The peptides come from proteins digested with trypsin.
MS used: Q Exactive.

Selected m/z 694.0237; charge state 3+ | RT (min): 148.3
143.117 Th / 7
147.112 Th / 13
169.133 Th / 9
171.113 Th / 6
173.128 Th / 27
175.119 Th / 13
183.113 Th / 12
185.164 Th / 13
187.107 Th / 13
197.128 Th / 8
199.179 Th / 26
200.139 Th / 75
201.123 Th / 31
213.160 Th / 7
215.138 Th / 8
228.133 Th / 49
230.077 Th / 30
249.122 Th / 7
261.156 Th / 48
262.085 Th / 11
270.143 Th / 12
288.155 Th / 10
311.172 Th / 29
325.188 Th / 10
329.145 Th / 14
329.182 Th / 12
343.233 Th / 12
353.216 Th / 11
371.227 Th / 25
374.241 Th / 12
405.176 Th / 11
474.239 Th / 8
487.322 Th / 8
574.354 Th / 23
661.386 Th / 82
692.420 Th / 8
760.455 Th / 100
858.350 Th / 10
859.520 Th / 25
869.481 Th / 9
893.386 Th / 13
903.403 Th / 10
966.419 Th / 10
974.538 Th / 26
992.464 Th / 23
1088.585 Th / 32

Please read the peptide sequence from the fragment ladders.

The precursor m/z of 694.0237 at charge 3+ translates to a neutral mass of 2079.049 Da.

Stepping through the y ions from the C-terminus, beginning from water plus a proton (19.018):
y1 147.112: +128.094 = K
y2 261.156: +114.044 = N
y3 374.241: +113.085 = L/I
y4 487.322: +113.081 = L/I
y5 574.354: +87.032 = S
y6 661.386: +87.032 = S
y7 760.455: +99.069 = V
y8 859.520: +99.065 = V
y9 974.538: +115.018 = D
y10 1088.585: +114.047 = N
Last y ion to MH+: 991.47 = a gap (residues unknown)

From the N-terminus, the b series, with one proton (1.007) as its origin:
b2 228.133: +227.126 = possibly A + R, or L/I + N, or Q + V
b3 329.182: +101.049 = T
b? 893.386: +564.204 = a gap (residues unknown)
b? 992.464: +99.078 = V

Putting the steps together: [227.126 Da]T[564.204 Da]VNDVVSSLLNK. This is not a full sequence. L stands for leucine or isoleucine, which have the same mass.

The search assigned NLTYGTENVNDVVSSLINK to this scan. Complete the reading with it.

227.126 = NL (calculated 227.127)
564.204 = YGTEN (calculated 564.218)
The peptide's calculated mass is 2079.048 Da.

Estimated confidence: 99%
Assigned peaks:
147.112: y1
173.128: int. SL-CO
183.113: int. SL-H2O
187.107: int. VS
197.128: int. LT-H2O
200.139: a2
201.123: int. SL
215.138: int. LT
228.133: b2
230.077: int. ND
261.156: y2
270.143: int. SSL-H2O
288.155: int. SSL
311.172: b3-H2O
329.145: int. VND
329.182: b3
374.241: y3
474.239: b4-H2O
487.322: y4
574.354: y5
661.386: y6
760.455: y7
859.520: y8
893.386: b8
974.538: y9
992.464: b9
1088.585: y10